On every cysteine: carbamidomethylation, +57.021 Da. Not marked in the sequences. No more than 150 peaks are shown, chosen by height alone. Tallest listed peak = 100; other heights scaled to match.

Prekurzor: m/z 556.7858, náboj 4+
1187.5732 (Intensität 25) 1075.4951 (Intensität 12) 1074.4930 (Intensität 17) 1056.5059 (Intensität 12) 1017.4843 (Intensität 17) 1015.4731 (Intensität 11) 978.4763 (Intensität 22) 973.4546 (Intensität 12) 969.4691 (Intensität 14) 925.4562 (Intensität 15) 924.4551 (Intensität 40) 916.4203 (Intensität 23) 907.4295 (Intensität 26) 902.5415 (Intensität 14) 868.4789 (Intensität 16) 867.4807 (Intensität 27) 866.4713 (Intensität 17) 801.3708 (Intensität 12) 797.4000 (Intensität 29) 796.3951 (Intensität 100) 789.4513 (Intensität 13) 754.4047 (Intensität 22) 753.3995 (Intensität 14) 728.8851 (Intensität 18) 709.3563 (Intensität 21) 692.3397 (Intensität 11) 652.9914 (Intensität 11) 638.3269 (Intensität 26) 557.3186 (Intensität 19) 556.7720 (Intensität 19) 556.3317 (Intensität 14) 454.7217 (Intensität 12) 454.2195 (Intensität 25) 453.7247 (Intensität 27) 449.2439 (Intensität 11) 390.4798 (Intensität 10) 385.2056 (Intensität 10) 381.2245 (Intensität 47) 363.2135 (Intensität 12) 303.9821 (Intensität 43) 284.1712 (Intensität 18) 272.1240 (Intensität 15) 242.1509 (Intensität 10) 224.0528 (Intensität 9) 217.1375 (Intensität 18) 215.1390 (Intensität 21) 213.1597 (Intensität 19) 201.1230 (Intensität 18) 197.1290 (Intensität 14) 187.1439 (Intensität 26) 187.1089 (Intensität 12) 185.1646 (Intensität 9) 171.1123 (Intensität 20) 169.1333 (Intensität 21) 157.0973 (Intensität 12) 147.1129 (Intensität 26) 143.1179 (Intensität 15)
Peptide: LGVDLDRWMTIQSAEQPHK
Estimated probability: 99%
Modifications: none
Share of listed intensity explained: 55%
Cleavages seen: 10 of 18
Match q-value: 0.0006
Measured neutral mass: 2223.114 Da
Labelled peaks:
- 143.1179: a2
- 147.1129: y1
- 157.0973: internal-GV
- 171.1123: b2
- 187.1439: internal-TI-CO
- 197.1290: internal-TI-H2O
- 215.1390: internal-TI
- 242.1509: internal-IQ
- 272.1240: internal-GVD
- 284.1712: y2
- 363.2135: y3-H2O
- 381.2245: y3
- 385.2056: b4
- 453.7247: y8-H2O++
- 454.2195: y8-NH3++
- 454.7217: y8-NH3++ iso1
- 638.3269: y5
- 692.3397: y6-NH3
- 709.3563: y6
- 796.3951: y7
- 797.4000: y7 iso1
- 907.4295: y8-NH3
- 924.4551: y8
- 925.4562: y8 iso1
- 969.4691: y16-NH3++
- 1187.5732: b10

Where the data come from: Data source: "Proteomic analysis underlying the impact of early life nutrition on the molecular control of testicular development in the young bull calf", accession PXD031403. Origin (species): Bos taurus. Digest: trypsin. How were the spectra acquired? On Q Exactive, using HCD.